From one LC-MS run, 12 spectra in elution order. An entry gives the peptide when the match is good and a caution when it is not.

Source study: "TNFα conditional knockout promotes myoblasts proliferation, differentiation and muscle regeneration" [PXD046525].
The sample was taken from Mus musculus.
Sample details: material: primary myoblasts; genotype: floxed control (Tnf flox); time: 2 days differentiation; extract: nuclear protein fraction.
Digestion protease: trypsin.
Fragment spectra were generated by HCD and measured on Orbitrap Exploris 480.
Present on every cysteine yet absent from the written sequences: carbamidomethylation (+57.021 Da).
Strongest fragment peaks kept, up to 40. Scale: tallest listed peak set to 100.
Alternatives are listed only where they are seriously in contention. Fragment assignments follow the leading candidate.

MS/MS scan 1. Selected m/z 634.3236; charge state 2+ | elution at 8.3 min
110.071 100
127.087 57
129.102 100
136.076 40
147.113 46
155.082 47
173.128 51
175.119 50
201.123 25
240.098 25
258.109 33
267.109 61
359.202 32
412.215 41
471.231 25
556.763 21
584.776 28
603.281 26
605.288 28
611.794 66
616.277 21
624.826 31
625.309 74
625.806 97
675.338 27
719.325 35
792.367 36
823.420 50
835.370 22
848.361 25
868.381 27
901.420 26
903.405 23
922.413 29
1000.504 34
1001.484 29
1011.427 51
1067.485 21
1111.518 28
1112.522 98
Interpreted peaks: none made
Possible sequences: unknown
Observed mass: 1266.633 Da

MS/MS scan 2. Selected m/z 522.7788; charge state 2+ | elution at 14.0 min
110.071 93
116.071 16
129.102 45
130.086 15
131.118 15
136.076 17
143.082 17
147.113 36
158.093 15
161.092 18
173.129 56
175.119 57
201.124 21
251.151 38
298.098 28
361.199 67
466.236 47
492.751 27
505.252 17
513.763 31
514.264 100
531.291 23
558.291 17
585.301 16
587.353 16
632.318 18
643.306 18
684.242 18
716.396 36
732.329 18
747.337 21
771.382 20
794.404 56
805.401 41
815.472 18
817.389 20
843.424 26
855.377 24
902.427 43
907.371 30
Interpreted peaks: 175.12: y1; 531.29: y5; 514.26: b4; 643.31: b5; 158.09: y1-NH3; 513.76: precursor-H2O++
Possible sequences:
- RLEDELGGR (40%)
- LHYNELGAK (25%)
Observed mass: 1043.543 Da

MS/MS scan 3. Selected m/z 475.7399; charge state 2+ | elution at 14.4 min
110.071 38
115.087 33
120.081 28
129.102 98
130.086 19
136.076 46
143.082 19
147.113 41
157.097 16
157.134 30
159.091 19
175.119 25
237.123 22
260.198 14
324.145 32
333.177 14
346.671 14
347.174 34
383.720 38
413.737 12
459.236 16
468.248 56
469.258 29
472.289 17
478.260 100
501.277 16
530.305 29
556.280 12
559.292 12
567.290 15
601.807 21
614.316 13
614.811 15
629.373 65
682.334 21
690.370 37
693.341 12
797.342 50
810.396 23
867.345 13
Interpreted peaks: none made
Possible sequences: unassigned
Observed mass: 949.465 Da

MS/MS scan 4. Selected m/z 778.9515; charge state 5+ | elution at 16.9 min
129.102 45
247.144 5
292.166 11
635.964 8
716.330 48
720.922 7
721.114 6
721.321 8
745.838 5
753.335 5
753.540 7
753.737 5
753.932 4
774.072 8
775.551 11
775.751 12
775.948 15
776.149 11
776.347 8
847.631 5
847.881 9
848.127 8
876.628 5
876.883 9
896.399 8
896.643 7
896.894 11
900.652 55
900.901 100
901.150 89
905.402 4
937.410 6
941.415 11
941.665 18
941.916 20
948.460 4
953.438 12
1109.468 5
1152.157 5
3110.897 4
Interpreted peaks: none made
Possible sequences: not identified
Observed mass: 3889.721 Da

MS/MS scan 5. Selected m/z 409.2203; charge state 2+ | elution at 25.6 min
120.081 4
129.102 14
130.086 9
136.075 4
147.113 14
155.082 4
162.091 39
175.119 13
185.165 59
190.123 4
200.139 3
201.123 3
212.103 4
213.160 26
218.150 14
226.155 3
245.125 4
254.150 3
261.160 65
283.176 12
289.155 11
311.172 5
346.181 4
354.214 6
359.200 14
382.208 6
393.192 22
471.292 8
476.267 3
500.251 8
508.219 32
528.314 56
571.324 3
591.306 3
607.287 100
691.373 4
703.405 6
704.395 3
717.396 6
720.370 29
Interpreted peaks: none made
Possible sequences: unidentified
Observed mass: 816.426 Da

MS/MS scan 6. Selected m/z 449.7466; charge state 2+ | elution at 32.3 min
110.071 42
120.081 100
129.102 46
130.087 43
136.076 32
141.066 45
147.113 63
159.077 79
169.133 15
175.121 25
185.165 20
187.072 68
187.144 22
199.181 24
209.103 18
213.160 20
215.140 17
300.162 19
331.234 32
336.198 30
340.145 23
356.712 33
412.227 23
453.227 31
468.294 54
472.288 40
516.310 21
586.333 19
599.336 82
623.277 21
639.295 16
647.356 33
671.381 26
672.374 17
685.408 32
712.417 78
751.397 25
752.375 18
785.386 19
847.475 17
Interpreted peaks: none made
Possible sequences: no peptide assigned
Observed mass: 897.479 Da

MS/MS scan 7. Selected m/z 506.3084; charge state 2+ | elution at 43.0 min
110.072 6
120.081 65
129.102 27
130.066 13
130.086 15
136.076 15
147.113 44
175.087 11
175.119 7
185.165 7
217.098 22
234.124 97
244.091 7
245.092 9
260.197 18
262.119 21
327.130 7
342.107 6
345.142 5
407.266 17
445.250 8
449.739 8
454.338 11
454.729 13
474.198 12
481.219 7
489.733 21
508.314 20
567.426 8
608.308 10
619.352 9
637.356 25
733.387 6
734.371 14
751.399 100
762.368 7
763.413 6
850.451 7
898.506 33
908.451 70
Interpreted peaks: none made
Possible sequences: not identified
Observed mass: 1010.602 Da

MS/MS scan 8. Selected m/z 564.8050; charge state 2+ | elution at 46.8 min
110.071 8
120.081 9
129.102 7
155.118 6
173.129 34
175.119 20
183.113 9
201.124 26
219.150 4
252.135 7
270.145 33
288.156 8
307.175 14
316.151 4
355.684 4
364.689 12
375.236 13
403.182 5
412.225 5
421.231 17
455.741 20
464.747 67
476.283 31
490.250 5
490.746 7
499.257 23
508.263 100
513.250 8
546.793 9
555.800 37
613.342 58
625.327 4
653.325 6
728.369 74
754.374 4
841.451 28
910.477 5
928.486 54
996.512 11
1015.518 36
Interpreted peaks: none made
Possible sequences: unidentified
Observed mass: 1127.595 Da

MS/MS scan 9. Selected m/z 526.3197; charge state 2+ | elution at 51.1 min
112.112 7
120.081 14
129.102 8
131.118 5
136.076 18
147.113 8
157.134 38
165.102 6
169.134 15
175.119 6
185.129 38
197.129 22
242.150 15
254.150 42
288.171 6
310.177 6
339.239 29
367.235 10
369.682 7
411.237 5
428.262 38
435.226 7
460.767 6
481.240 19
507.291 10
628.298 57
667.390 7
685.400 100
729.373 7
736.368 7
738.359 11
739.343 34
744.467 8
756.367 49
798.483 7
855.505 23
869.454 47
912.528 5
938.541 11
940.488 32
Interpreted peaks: none made
Possible sequences: unassigned
Observed mass: 1050.625 Da

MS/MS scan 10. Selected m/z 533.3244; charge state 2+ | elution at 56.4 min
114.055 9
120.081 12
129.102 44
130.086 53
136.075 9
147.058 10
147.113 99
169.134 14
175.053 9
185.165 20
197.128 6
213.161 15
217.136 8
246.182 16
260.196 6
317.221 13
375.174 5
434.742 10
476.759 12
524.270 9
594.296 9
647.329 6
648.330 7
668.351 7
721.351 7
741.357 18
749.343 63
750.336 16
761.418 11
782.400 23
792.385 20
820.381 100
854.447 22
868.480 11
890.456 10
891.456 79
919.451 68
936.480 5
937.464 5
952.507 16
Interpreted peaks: none made
Possible sequences: unknown
Observed mass: 1064.634 Da

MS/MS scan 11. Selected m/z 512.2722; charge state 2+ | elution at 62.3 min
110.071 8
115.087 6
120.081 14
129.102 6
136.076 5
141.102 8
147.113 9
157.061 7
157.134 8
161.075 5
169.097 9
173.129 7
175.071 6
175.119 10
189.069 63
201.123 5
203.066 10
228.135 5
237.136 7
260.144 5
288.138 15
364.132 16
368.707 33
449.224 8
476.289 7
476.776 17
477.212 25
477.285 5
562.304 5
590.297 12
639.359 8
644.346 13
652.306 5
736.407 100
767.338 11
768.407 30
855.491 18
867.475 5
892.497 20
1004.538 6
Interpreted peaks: none made
Possible sequences: unknown
Observed mass: 1022.530 Da

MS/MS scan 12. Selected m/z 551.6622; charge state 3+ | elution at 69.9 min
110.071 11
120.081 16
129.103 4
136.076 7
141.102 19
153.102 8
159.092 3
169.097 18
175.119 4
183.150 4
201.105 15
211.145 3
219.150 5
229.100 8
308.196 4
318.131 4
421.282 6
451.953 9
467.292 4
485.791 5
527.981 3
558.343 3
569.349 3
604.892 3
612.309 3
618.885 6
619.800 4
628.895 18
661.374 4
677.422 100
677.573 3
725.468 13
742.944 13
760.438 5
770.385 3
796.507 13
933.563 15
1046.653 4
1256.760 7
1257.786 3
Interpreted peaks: none made
Possible sequences: unassigned
Observed mass: 1651.965 Da